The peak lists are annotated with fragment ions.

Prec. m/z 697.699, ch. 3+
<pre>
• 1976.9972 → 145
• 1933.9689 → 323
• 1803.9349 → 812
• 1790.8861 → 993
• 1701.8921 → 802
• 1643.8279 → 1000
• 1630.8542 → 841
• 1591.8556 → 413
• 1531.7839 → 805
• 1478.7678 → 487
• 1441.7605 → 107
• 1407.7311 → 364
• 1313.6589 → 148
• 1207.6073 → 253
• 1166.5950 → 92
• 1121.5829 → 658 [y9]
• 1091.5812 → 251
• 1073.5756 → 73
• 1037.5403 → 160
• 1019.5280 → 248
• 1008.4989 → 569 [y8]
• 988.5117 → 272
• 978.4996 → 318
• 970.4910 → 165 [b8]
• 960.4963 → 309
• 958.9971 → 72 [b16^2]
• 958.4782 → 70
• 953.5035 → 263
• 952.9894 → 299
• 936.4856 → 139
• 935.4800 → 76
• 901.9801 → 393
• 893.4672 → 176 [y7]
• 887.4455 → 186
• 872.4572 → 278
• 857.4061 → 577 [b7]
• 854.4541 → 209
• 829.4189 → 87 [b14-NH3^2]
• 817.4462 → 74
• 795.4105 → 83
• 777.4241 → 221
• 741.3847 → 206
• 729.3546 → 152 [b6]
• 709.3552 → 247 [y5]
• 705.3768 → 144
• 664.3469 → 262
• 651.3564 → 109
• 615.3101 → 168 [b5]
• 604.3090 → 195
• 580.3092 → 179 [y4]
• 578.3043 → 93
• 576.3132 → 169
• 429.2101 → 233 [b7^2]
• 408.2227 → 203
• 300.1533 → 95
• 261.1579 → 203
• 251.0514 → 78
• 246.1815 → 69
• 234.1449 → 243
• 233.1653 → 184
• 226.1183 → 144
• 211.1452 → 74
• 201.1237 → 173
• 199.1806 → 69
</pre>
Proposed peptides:
#1 REESINQIIDALEYLER (prob. 99%)
Molecular formula: C90H147N25O32 | From protein: WASH1 WAHD domain-containing protein (NEMVEDRAFT_v1g242858, A7S4U2)

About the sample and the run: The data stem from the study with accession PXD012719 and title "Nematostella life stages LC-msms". The sample was prepared from Nematostella vectensis. Protease: trypsin. Which instrument? Q Exactive. Note that fragments of known charge are reported as if singly charged.